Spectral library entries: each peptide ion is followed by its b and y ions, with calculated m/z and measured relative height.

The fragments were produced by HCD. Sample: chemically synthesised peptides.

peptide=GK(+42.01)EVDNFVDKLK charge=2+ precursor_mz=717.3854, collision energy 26
[
147.113 = 22 = y(1)
228.134 = 97 = b(2)
260.197 = 16 = y(2)
357.177 = 79 = b(3)
388.292 = 26 = y(3)
456.245 = 15 = b(4)
503.319 = 21 = y(4)
539.301 = 2 = y(9)^2
571.272 = 16 = b(5)
602.387 = 17 = y(5)
603.822 = 28 = y(10)^2
685.315 = 1 = b(6)
688.875 = 18 = y(11)^2
749.456 = 15 = y(6)
832.384 = 12 = b(7)
863.499 = 51 = y(7)
931.452 = 11 = b(8)
978.525 = 78 = y(8)
1046.479 = 15 = b(9)
1077.594 = 74 = y(9)
1174.574 = 9 = b(10)
1206.636 = 100 = y(10)
1287.658 = 25 = b(11)
]

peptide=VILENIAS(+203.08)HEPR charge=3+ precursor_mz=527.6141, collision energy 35
[
175.119 = 6 = y(1)
213.160 = 80 = b(2)
269.640 = 1 = y(4)^2
272.172 = 100 = y(2)
326.244 = 11 = b(3)
401.214 = 13 = y(3)
455.286 = 4 = b(4)
538.273 = 21 = y(4)
569.329 = 4 = b(5)
682.413 = 2 = b(6)
828.385 = 4 = y(5)
899.422 = 7 = y(6)
1126.549 = 3 = y(8)
]

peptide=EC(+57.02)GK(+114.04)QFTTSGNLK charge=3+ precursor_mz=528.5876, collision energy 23
[
147.113 = 5 = y(1)
260.197 = 1 = y(2)
290.081 = 7 = b(2)
310.174 = 9 = y(6)^2
359.153 = 8 = b(5)^2
360.698 = 11 = y(7)^2
431.261 = 15 = y(4)
432.687 = 8 = b(6)^2
434.232 = 7 = y(8)^2
483.211 = 11 = b(7)^2
498.261 = 5 = y(9)^2
518.293 = 45 = y(5)
533.735 = 2 = b(8)^2
589.240 = 3 = b(4)
619.341 = 100 = y(6)
647.841 = 26 = y(11)^2
717.298 = 5 = b(5)
719.325 = 7 = b(12)^2
720.389 = 61 = y(7)
727.856 = 8 = y(12)^2
864.367 = 3 = b(6)
867.457 = 22 = y(8)
965.415 = 2 = b(7)
995.516 = 3 = y(9)
]

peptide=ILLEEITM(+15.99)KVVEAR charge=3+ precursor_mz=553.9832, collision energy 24
[
227.175 = 22 = b(2)
246.156 = 3 = y(2)
340.259 = 2 = b(3)
375.199 = 2 = y(3)
474.267 = 5 = y(4)
475.260 = 3 = y(8)^2
531.802 = 3 = y(9)^2
544.307 = 2 = b(9)^2
573.336 = 2 = y(5)
596.324 = 9 = y(10)^2
660.845 = 21 = y(11)^2
717.387 = 100 = y(12)^2
773.929 = 22 = y(13)^2
]

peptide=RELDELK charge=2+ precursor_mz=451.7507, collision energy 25
[
147.113 = 40 = y(1)
260.197 = 54 = y(2)
389.239 = 14 = y(3)
399.235 = 3 = b(3)
514.262 = 43 = b(4)
617.350 = 1 = y(5)
643.305 = 100 = b(5)
756.389 = 51 = b(6)
]

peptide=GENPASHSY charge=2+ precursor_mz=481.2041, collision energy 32
[
182.081 = 10 = y(1)
187.071 = 67 = b(2)
269.113 = 13 = y(2)
301.114 = 14 = b(3)
331.151 = 61 = y(6)^2
388.172 = 14 = y(7)^2
398.167 = 2 = b(4)
406.172 = 27 = y(3)
493.204 = 28 = y(4)
564.241 = 26 = y(5)
661.294 = 100 = y(6)
775.337 = 21 = y(7)
]

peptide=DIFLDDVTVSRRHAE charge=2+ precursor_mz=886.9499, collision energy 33
[
148.060 = 2 = y(1)
229.118 = 23 = b(2)
356.156 = 11 = y(3)
376.187 = 28 = b(3)
478.257 = 3 = y(8)^2
512.258 = 6 = y(4)
527.791 = 100 = y(9)^2
585.305 = 78 = y(10)^2
642.818 = 6 = y(11)^2
699.360 = 6 = y(12)^2
709.375 = 9 = b(12)^2
719.325 = 3 = b(6)
755.391 = 7 = y(6)
772.894 = 9 = y(13)^2
777.905 = 7 = b(13)^2
813.423 = 14 = b(14)^2
829.436 = 70 = y(14)^2
955.507 = 3 = y(8)
1054.575 = 3 = y(9)
1284.629 = 3 = y(11)
]

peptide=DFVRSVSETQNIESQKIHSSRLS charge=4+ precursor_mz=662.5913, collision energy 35
[
106.050 = 19 = y(1)
110.071 = 47 = Imm-H
219.134 = 6 = y(2)
263.103 = 23 = b(2)
343.683 = 14 = y(6)^2
362.171 = 4 = b(3)
375.235 = 5 = y(3)
396.206 = 4 = b(7)^2
400.225 = 3 = y(7)^2
462.267 = 18 = y(4)
464.272 = 14 = y(8)^2
500.271 = 5 = y(13)^3
518.272 = 17 = b(4)
528.301 = 8 = y(9)^2
549.299 = 58 = y(5)
571.817 = 53 = y(10)^2
605.304 = 15 = b(5)
636.339 = 100 = y(11)^2
686.358 = 95 = y(6)
692.881 = 40 = y(12)^2
704.373 = 35 = b(6)
729.366 = 8 = b(19)^3
749.902 = 60 = y(13)^2
791.405 = 33 = b(7)
799.442 = 45 = y(7)
813.932 = 14 = y(14)^2
864.455 = 10 = y(15)^2
920.447 = 56 = b(8)
927.537 = 15 = y(8)
1021.495 = 18 = b(9)
1142.628 = 8 = y(10)
1149.553 = 6 = b(10)
1263.596 = 6 = b(11)
1271.670 = 5 = y(11)
]

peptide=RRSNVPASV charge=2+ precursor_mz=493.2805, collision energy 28
[
118.086 = 8 = y(1)
205.118 = 54 = y(2)
257.646 = 6 = b(4)^2
307.180 = 33 = b(5)^2
313.210 = 9 = b(2)
355.706 = 28 = b(6)^2
373.208 = 100 = y(4)
391.225 = 41 = b(7)^2
434.741 = 77 = b(8)^2
472.277 = 20 = y(5)
514.284 = 11 = b(4)
613.353 = 25 = b(5)
781.443 = 6 = b(7)
]

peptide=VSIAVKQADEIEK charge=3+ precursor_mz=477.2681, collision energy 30
[
147.113 = 13 = y(1)
187.108 = 22 = b(2)
276.155 = 12 = y(2)
300.192 = 2 = b(3)
371.229 = 7 = b(4)
389.239 = 7 = y(3)
480.753 = 36 = y(8)^2
518.282 = 13 = y(4)
530.288 = 25 = y(9)^2
565.806 = 66 = y(10)^2
622.348 = 62 = y(11)^2
633.309 = 7 = y(5)
665.864 = 100 = y(12)^2
704.346 = 22 = y(6)
832.405 = 33 = y(7)
960.500 = 26 = y(8)
1059.568 = 8 = y(9)
1130.605 = 8 = y(10)
]

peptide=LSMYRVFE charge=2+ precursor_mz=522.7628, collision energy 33
[
148.060 = 9 = y(1)
201.123 = 23 = b(2)
295.129 = 7 = y(2)
550.298 = 11 = y(4)
651.328 = 10 = b(5)
713.362 = 41 = y(5)
750.397 = 6 = b(6)
844.402 = 74 = y(6)
897.465 = 4 = b(7)
931.434 = 100 = y(7)
]

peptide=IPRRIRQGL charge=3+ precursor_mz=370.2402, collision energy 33
[
132.102 = 12 = y(1)
189.123 = 6 = y(2)
262.177 = 12 = b(4)^2
371.738 = 6 = y(6)^2
396.769 = 12 = b(6)^2
473.283 = 19 = y(4)
498.315 = 100 = y(8)^2
586.367 = 12 = y(5)
]

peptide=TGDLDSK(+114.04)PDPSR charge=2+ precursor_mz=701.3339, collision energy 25
[
159.076 = 2 = b(2)
175.119 = 3 = y(1)
274.103 = 28 = b(3)
359.204 = 70 = y(3)
387.187 = 7 = b(4)
450.730 = 3 = y(7)^2
474.231 = 5 = y(4)
502.214 = 20 = b(5)
508.244 = 3 = y(8)^2
564.786 = 9 = y(9)^2
571.283 = 100 = y(5)
589.246 = 5 = b(6)
622.299 = 12 = y(10)^2
650.810 = 6 = y(11)^2
831.384 = 45 = b(7)
900.453 = 34 = y(7)
1015.480 = 38 = y(8)
1043.464 = 23 = b(9)
1128.564 = 4 = y(9)
1227.549 = 2 = b(11)
]

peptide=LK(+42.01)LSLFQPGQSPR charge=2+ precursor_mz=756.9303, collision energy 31
[
175.119 = 1 = y(1)
272.172 = 7 = y(2)
284.197 = 99 = b(2)
359.204 = 10 = y(3)
397.281 = 25 = b(3)
484.313 = 11 = b(4)
487.262 = 1 = y(4)
544.284 = 4 = y(5)
597.397 = 3 = b(5)
641.337 = 100 = y(6)
744.465 = 3 = b(6)
769.395 = 32 = y(7)
872.524 = 2 = b(7)
916.464 = 62 = y(8)
1029.548 = 24 = y(9)
1116.580 = 77 = y(10)
1229.664 = 85 = y(11)
]